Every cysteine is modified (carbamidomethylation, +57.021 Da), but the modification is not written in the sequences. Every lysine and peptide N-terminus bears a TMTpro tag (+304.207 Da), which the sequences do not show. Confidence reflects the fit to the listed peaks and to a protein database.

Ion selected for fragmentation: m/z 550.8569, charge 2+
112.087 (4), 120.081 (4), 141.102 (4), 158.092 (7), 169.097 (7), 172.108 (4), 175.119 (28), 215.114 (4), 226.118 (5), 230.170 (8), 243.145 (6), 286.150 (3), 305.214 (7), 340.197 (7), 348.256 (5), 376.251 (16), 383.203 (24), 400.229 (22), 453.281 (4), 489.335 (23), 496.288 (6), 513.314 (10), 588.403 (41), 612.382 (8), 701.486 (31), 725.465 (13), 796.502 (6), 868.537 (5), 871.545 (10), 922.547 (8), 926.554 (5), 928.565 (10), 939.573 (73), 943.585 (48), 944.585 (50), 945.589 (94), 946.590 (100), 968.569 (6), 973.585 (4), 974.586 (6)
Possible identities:
1) ALVLPAGR 0.99
Modifications: only the fixed ones | Error: -4.1 ppm | Backbone bonds with an ion: 5 of 7 | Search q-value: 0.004 | Protein match: Collagen alpha-3(VI) chain (COL6A3, P12111) | Protein positions: 2565-2572 | Organism: Homo sapiens | Specificity: one end was not made by the enzyme | Order taken from the database: P5-G7
Peak assignments: 175.119 = y1 | 400.229 = y4 | 513.314 = y5 | 612.382 = y6 | 725.465 = y7 | 376.251 = b1 | 489.335 = b2 | 588.403 = b3 | 701.486 = b4 | 158.092 = y1-NH3 | 215.114 = y2-NH3 | 286.150 = y3-NH3 | 383.203 = y4-NH3 | 496.288 = y5-NH3 | 348.256 = a1 | 226.118 = internal-PAG | 112.087 = imm. R-NH3 | 305.214 = whole tag

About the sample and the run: Species sampled: Homo sapiens. Peptides were produced with trypsin as the protease. Peptides were fragmented with HCD and the spectra were recorded on Orbitrap Exploris 480.